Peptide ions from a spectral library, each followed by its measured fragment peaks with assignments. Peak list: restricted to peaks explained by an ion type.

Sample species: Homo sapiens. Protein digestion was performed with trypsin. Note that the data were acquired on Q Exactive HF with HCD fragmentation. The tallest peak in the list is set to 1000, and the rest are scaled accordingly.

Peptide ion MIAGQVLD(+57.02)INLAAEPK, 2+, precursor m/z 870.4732
101.072; 142 <Imm-Q>
104.054; 63 <Imm-M>
129.066; 64 <int(AG)>
129.102; 254 <y1-H2O>
147.113; 65 <y1>
185.129; 70 <int(IA)>
185.165; 176 <int(VL-CO)>
186.088; 168 <int(GQ)>
200.139; 83 <int(QV-CO)>
213.160; 72 <int(VL)>
217.137; 1000 <a2>
226.155; 79 <y2-H2O>
228.135; 122 <int(QV)>
244.166; 375 <y2>
245.132; 518 <b2>
257.125; 368 <int(AGQ)>
285.156; 84 <int(GQV)>
299.172; 109 <int(NLA)>
316.168; 167 <b3>
355.197; 151 <y3-H2O>
356.194; 149 <int(AGQV)>
370.207; 90 <int(IAGQ)>
373.194; 64 <b4>
398.240; 62 <int(GQVL)>
444.247; 94 <y4>
501.253; 103 <b5>
515.285; 115 <y5>
583.291; 73 <b6-NH3>
600.312; 92 <b6>
628.359; 54 <y6>
742.408; 169 <y7>
855.493; 124 <y8>
1027.548; 344 <y9>
1140.629; 523 <y10>
1239.697; 185 <y11>
1424.756; 87 <y13>
1495.827; 71 <y14>
Reliability: 0.90